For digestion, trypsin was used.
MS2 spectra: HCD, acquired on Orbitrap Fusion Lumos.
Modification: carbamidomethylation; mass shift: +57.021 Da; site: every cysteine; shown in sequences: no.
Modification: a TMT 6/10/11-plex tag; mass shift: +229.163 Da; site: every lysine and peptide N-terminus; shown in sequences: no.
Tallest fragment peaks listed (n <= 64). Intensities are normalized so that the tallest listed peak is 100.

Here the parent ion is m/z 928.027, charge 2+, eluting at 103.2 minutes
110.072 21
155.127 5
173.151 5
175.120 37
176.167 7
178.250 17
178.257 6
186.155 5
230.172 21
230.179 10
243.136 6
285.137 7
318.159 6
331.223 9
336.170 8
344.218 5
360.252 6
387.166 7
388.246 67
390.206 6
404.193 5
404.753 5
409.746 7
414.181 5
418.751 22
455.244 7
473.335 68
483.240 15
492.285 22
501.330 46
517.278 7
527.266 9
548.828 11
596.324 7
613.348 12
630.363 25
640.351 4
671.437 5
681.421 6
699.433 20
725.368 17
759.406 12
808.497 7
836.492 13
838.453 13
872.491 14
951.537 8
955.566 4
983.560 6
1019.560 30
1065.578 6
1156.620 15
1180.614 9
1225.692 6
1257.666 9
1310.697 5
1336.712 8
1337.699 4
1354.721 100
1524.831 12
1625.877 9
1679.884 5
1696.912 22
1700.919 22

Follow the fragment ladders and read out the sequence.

Precursor m/z 928.027 at 2+ works out to 1854.039 Da neutral mass.

y ions: C-terminus first, starting mass water plus a proton (19.018):
y1 175.120: +156.102 = R
y3 404.193: +229.073 = a gap that fits D + N (order open)
y4 517.278: +113.085 = L/I
y5 630.363: +113.085 = L/I
y6 759.406: +129.043 = E
y7 872.491: +113.085 = L/I
y8 1019.560: +147.069 = F
y9 1156.620: +137.060 = H
y10 1257.666: +101.046 = T
y11 1354.721: +97.055 = P
y13 1524.831: +170.110 = a gap that fits A + V, or G + L/I (order open)
The last y ion falls 330.22 short of MH+, which corresponds to T with the terminal +229.16

Series: b; read from: N-terminus; start: a proton (1.007):
b1 331.223: +330.216 = T with the terminal +229.16
b2 388.246: +57.023 = G
b3 501.330: +113.084 = L/I
b5 699.433: +198.103 = a gap that fits P + T (order open)
b6 836.492: +137.059 = H
b7 983.560: +147.068 = F
b9 1225.692: +242.132 = a gap that fits E + L/I (order open)

Combined: TGLPTHFLELL[gap 229.073]R. These steps give only the mass of each gap. L stands for leucine or isoleucine, which have the same mass.

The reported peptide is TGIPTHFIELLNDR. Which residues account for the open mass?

229.073 Da is ND, whose residues add up to 229.070.
Whole peptide: calculated 1854.020 Da, measured 1854.039.

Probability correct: 99%
Annotation: y11 (1354.72); a3 (473.34); b2 (388.25); b3 (501.33); y1 (175.12); y8 (1019.56); y5 (630.36); b7²⁺ (492.29); imm H (110.07); tag ion (230.17); b5 (699.43); int(PTHFIE) (725.37); int(PTHF) (483.24); y9 (1156.62); y7 (872.49); b6 (836.49); y6 (759.41); y13 (1524.83); b9²⁺ (613.35); b8²⁺ (548.83); b1 (331.22); int(HFIE) (527.27); y10 (1257.67); int(PTH) (336.17); y11-H2O (1336.71); int(PTHFI) (596.32); y4 (517.28); int(HF) (285.14); a6 (808.50); y3-NH3 (387.17); int(PTH-H2O) (318.16); a2 (360.25); b7 (983.56); int(FIE) (390.21); b9 (1225.69); int(IE) (243.14); b5-H2O (681.42); y3 (404.19); a5 (671.44); a7 (955.57); y11-NH3 (1337.70)